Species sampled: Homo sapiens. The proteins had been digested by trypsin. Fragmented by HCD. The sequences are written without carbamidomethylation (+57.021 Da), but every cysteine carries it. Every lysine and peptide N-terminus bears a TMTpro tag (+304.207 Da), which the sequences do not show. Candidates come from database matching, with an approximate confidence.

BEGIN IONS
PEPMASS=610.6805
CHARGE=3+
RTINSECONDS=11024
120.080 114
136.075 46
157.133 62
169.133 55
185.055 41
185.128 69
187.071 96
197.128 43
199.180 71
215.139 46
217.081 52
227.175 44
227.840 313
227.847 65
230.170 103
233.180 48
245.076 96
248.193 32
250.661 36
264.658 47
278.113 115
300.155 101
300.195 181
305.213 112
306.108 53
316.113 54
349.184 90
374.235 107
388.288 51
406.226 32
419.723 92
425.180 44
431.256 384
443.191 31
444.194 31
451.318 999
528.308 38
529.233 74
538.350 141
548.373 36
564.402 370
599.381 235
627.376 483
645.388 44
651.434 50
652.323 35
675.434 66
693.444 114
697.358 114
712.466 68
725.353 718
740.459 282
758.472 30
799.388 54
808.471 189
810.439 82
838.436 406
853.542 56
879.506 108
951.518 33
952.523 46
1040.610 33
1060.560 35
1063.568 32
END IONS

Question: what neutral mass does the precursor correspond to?
Neutral mass = 3 × (m/z − 1.00728) = 1829.020 Da.

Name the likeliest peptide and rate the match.
1. S(ph)GPVILADEIK: near certain, 99%

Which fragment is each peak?
mz,ion
157.133,internal-LA-CO
169.133,internal-PV-CO
185.128,internal-LA
187.071,internal-AD
197.128,internal-PV
199.180,internal-IL-CO
217.081,internal-DE-CO
227.175,internal-IL
245.076,internal-DE
300.155,internal-LAD
305.213,tag ion
316.113,internal-ADE
431.256,b2-H3PO4
451.318,y1
528.308,b3-H3PO4
529.233,b2
564.402,y2
627.376,b4-H3PO4
675.434,y3-H2O
693.444,y3
697.358,a4
725.353,b4
740.459,b5-H3PO4
808.471,y4
810.439,a5
838.436,b5
853.542,b6-H3PO4
879.506,y5
951.518,b6

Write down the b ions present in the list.
b2, b4, b5 and b6.

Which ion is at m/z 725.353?
The signal at m/z 725.353 is annotated b4: the first 4 residues (SGPV), charge 1+.